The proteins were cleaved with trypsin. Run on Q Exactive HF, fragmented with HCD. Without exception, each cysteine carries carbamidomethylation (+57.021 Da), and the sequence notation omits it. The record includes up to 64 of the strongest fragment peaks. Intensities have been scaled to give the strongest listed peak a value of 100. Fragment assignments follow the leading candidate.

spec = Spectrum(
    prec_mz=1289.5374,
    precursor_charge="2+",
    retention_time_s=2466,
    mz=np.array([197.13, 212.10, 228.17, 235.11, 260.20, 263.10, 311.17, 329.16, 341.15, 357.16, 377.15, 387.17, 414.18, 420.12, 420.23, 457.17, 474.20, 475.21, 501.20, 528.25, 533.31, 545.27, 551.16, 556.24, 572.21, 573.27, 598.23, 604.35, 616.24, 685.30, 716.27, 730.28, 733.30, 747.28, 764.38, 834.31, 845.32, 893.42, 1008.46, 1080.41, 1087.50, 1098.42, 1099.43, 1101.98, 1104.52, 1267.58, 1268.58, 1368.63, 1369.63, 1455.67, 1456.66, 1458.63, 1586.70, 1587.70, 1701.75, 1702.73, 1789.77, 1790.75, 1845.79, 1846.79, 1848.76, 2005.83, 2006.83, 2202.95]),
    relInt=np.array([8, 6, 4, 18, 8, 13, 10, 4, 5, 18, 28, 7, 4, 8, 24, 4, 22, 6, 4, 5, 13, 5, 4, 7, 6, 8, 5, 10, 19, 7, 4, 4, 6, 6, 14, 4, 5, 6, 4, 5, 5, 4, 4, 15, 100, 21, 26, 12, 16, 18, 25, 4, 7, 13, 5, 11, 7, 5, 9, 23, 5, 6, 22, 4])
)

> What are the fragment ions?
ion	m/z
internal PV	197.13
internal NP	212.10
a2	235.11
y2	260.20
b2	263.10
internal NPV	311.17
internal PNE	341.15
internal PVC	357.16
b3	377.15
internal PVCG	414.18
internal CGSD	420.12
y3	420.23
b4-17	457.17
b4	474.20
y4	533.31
b5-17	556.24
internal PNECA	572.21
y5	604.35
internal PVCGSD	616.24
internal PNECAL	685.30
b6-17	716.27
b6	733.30
y6	764.38
y7	893.42
y9-17	1087.50
y9	1104.52
y10	1267.58
y10+i	1268.58
y11	1368.63
y11+i	1369.63
y12	1455.67
y12+i	1456.66
y13	1586.70
y13+i	1587.70
y16	1845.79
y17	2005.83

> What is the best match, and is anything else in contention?
DFNPVCGSDMSTYPNECALCLK
Certainty: very strong